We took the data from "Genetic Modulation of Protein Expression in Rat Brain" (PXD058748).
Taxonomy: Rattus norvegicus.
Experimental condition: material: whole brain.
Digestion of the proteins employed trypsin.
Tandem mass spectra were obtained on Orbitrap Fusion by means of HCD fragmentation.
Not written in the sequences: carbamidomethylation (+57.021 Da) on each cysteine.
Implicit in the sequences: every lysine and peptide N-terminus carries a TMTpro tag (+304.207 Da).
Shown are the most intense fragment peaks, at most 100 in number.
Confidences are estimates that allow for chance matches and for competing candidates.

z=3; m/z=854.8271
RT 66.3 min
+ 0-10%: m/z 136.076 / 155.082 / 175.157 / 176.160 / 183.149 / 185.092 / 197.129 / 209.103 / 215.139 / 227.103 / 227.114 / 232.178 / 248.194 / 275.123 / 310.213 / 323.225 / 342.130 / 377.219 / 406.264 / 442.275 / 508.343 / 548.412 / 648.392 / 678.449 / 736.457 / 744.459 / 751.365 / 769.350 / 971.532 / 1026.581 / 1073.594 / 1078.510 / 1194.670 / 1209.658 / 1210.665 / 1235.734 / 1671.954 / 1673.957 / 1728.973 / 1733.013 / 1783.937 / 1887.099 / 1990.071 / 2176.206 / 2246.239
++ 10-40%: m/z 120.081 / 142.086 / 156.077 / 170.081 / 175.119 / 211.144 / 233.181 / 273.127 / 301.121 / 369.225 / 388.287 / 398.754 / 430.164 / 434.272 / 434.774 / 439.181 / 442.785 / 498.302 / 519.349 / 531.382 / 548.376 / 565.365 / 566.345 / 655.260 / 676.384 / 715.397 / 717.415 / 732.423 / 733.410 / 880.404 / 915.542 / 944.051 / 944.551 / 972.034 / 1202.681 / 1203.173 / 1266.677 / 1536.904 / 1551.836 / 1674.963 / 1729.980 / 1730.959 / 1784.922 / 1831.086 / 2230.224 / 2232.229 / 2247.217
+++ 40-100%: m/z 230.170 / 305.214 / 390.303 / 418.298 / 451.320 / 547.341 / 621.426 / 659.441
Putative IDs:
- LEEGPPVTTVLTREDGLK - 99%
PTMs: only the fixed ones
Theoretical neutral mass: 2561.4562 Da
Error: +1.3 ppm
Bond coverage: 10 of 17
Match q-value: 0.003
Neutral mass: 2561.459 Da
Labelled peaks:
- cleaved tag, 305.214
- a1, 390.303
- b1, 418.298
- y1, 451.320
- a2, 519.349
- b2, 547.341
- y3, 621.426
- a3, 648.392
- b3, 676.384
- b4-H2O, 715.397
- b4, 733.410
- y4, 736.457
- y14^2, 915.542
- y15^2, 944.051
- y15^2 isotope, 944.551
- b15^2, 971.532
- b15^2 isotope, 972.034
- b7, 1026.581
- b9-H2O, 1210.665
- y8, 1235.734
- y11, 1536.904
- y13, 1733.013
- y15, 1887.099